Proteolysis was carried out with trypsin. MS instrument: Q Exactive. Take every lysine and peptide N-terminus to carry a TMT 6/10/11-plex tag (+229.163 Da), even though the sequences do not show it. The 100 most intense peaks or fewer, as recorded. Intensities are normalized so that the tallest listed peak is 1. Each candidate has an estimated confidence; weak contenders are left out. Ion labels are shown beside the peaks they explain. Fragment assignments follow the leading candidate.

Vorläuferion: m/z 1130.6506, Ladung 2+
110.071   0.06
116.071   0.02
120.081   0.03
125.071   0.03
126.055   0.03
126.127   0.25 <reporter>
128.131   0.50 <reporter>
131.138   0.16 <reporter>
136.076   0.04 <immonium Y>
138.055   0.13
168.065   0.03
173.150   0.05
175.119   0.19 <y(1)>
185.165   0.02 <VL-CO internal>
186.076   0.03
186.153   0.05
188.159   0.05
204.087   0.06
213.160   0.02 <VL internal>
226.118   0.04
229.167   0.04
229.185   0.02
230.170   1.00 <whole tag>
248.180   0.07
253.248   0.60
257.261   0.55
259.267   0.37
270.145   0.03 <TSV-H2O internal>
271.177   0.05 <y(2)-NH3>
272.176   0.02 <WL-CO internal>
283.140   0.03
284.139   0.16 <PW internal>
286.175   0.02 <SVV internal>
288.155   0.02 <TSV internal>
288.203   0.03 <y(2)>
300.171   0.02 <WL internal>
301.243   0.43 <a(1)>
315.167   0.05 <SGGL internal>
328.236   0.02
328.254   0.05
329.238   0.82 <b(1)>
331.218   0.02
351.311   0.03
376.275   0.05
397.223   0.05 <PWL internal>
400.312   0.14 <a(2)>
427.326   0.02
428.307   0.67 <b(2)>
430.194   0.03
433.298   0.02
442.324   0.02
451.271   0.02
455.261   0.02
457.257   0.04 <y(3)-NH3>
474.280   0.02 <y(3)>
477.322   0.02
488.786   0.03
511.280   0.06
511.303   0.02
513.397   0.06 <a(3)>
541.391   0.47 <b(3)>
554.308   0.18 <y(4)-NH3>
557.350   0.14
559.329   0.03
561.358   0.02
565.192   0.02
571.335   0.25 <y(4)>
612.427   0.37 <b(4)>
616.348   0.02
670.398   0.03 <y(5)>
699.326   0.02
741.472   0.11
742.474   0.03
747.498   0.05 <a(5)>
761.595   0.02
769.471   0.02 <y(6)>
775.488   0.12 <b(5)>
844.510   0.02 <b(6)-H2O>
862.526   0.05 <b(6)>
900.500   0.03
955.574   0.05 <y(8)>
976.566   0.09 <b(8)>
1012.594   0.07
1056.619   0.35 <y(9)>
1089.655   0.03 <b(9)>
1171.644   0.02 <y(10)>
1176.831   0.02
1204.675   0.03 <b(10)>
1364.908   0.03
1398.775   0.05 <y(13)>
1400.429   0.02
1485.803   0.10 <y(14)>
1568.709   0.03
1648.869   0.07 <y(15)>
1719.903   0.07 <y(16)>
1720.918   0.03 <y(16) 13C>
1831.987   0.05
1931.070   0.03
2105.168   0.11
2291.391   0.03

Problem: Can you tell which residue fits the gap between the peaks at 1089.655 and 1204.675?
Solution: Spacing 115.020 -> aspartate (D), residue mass 115.027.

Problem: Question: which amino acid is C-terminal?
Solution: The residue is arginine (R).

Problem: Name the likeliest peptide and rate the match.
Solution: VVLAYSGGLDTSVVVPWLR
Probability: 0.99

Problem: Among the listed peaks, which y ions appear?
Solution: y1, y2, y3, y4, y5, y6, y8, y9, y10, y13, y14, y15 and y16.